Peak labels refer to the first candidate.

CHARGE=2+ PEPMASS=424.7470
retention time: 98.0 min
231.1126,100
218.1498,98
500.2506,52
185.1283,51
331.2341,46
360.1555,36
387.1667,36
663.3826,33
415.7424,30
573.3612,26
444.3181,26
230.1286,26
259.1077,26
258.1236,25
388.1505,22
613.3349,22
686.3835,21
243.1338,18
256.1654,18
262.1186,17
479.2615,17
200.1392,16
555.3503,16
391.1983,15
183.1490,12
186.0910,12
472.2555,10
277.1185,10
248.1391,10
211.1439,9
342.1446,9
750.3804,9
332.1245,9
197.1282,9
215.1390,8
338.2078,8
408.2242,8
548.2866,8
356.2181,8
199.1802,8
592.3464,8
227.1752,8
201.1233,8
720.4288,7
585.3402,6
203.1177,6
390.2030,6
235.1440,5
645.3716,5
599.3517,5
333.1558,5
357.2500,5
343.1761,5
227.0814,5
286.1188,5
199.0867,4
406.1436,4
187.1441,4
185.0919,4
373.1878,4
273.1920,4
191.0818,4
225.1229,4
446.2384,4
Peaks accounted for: 218.15: y2, 331.23: y3, 444.32: y4, 573.36: y5, 720.43: y6, 200.14: y2-H2O, 201.12: y2-NH3, 555.35: y5-H2O, 258.12: b2-H2O, 259.11: b2-NH3, 387.17: b3-H2O, 388.15: b3-NH3, 500.25: b4-H2O, 613.33: b5-H2O, 248.14: a2, 415.74: precursor-H2O++, 185.13: internal LA, 199.18: internal LL-CO, 215.14: internal EL-CO, 225.12: internal EL-H2O, 227.18: internal LL, 243.13: internal EL, 277.12: internal FE, 338.21: internal ELL-H2O, 356.22: internal ELL, 390.20: internal FEL
Putative peptide: QFELLAK
ID confidence: 99%
Chemical formula: C40H65N9O11
Monoisotopic mass: 847.4804 Da
Mass error: -1.1 ppm
Matched intensity: 56%
Protein: Lysine--tRNA ligase (lysS, Q8KCM7)
Position in protein: 140-146
Protein's organism: Chlorobaculum tepidum

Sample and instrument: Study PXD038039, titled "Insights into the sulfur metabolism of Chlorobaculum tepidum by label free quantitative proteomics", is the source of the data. Taxon: Chlorobaculum tepidum TLS. Sample conditions: material: whole cell lysate; time: 40 hours post incubation. The digestion used trypsin. Fragmentation used: HCD.